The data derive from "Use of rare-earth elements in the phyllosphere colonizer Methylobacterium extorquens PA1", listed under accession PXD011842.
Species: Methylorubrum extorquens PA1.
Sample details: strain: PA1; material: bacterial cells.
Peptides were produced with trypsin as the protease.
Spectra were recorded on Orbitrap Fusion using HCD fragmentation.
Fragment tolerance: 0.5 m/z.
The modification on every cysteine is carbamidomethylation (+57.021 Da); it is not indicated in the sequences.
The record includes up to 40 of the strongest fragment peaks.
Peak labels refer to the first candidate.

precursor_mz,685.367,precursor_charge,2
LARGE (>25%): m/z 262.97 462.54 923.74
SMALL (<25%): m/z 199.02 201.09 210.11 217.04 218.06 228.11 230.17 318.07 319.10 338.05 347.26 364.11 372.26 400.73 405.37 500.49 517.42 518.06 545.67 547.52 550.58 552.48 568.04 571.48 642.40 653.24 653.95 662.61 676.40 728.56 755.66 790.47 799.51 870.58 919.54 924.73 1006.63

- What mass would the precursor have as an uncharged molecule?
  It comes to 1368.719 Da, via (m/z − 1.00728) × 2.

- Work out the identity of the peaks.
  y_2-NH3 (201.09) | b_2 or y_2 (218.06) | b_3 (319.10) | y_4 (372.26) | y_9-NH3^2 (405.37) | y_10^2 (462.54) | y_6 (571.48) | y_7 (642.40) | parent-H2O^2 (676.40) | b_8 (799.51) | y_10 (923.74) | y_10 13C (924.73)

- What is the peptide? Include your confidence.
  GCTQPAIAAKPGAK - 0.99

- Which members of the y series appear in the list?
  y4, y6, y7 and y10.

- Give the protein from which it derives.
  Organic solvent tolerance protein OstA (KEC54_14165, A0AAX3WAX1), residues 215 to 228 (not unique: other genes encoding it, 2).

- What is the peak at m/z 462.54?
  The peak at m/z 462.54 is y_10^2: the last 10 residues (PAIAAKPGAK), charge 2+.